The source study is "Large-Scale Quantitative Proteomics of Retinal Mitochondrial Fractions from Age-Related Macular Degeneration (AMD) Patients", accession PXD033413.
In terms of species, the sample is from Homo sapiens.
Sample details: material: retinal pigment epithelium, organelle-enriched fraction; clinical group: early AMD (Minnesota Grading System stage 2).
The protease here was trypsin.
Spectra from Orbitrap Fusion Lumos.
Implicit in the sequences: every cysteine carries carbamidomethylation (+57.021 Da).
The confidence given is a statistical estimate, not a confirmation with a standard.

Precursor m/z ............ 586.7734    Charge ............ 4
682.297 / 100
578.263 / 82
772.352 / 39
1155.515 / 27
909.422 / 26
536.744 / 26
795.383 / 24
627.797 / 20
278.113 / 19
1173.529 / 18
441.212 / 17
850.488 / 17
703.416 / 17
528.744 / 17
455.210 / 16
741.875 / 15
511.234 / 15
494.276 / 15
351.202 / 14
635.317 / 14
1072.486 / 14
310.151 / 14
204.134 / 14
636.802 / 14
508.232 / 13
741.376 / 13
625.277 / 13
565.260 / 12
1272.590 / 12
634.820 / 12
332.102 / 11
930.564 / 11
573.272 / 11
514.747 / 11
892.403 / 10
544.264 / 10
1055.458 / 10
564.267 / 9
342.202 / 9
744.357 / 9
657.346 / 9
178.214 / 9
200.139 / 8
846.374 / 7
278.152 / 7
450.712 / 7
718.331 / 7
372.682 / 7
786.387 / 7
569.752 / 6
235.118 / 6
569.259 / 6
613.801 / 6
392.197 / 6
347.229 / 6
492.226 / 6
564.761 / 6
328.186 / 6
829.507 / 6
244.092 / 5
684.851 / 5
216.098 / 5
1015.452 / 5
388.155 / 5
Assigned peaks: 204.134 y2 +GK; 351.202 y3 +F; 511.234 y4 +C; 625.277 y5 +N; 682.297 y6 +G; 795.383 y7 +I; 909.422 y8 +N; 455.210 y8^2; 310.151 b3 +TAH; 544.264 b5 +PH; 657.346 b6 +I; 786.387 b7 +E; 1015.452 b9 +ND; 508.232 b9^2; 1072.486 b10 +G; 536.744 b10^2; 1173.529 b11 +T; 1272.590 b12 +V; 636.802 b12^2; 718.331 b13^2 +Y; 892.403 y8-17; 1055.458 b10-17; 1155.515 b11-18; 578.263 b11-18^2; 627.797 b12-18^2; 216.098 EN-28 internal; 235.118 HP internal; 244.092 EN internal; 278.113 YN internal; 332.102 GNC internal
Call: TAHPHIENDGTVYNIGNCFGK (very strong)
Precursor mass error: -2.4 ppm; Cleavages seen: 15 of 20; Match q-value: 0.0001; Taxon: Homo sapiens; Observed mass: 2343.064 Da; Termini: one end was not made by the enzyme; Stretches of unproven order: T1-H3, P4-H5, N8-D9, G20-K21